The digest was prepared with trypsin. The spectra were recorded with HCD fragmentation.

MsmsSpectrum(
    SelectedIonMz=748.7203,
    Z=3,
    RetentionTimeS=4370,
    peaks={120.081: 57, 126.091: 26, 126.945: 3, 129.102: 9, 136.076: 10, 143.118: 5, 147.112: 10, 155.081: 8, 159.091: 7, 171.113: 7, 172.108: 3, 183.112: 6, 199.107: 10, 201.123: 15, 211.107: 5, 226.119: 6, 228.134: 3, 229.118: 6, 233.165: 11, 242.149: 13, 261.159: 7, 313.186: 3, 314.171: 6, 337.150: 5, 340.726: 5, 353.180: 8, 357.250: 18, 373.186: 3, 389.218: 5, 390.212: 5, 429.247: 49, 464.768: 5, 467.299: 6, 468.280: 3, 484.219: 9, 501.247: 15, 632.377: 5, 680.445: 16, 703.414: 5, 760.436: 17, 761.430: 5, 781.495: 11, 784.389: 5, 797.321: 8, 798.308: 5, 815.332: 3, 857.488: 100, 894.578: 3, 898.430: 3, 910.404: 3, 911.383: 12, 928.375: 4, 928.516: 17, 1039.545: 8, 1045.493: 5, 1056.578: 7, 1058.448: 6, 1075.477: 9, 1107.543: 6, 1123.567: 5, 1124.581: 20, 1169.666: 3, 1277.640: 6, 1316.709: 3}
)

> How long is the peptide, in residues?
Number of residues: 20.

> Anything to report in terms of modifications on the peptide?
Modifications to report: none.

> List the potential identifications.
* EVDWNNGIFLQAPGAFQPLK | secure, 99%

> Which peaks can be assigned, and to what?
120.081,imm F
129.102,y1-18
143.118,internal-GI-28
147.112,y1
155.081,internal-PG
159.091,imm W
171.113,internal-GI
201.123,a2
211.107,b2-18
226.119,internal-QP
229.118,b2
233.165,internal-IF-28
242.149,internal-LQ
261.159,internal-IF
313.186,internal-LQA
357.250,y3
373.186,internal-FQP
389.218,internal-FLQ
429.247,y8^2
464.768,y9^2
467.299,y4-18
468.280,y4-17
501.247,internal-PGAFQ
632.377,y5
703.414,y6
760.436,y7
797.321,b7-18
798.308,b7-17
815.332,b7
857.488,y8
910.404,b8-18
911.383,b8-17
928.516,y9
1039.545,y10-17
1056.578,y10
1058.448,b9-17
1075.477,b9
1169.666,y11

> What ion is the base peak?
m/z 857.488 is assigned as y8, that is, the last 8 residues (PGAFQPLK), charge 1+.

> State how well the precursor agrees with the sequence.
The theoretical m/z is 748.7198, which gives an error of +0.7 ppm.

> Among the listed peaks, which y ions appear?
y1, y3, y5, y6, y7, y8, y9, y10 and y11.

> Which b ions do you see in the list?
b2, b7 and b9.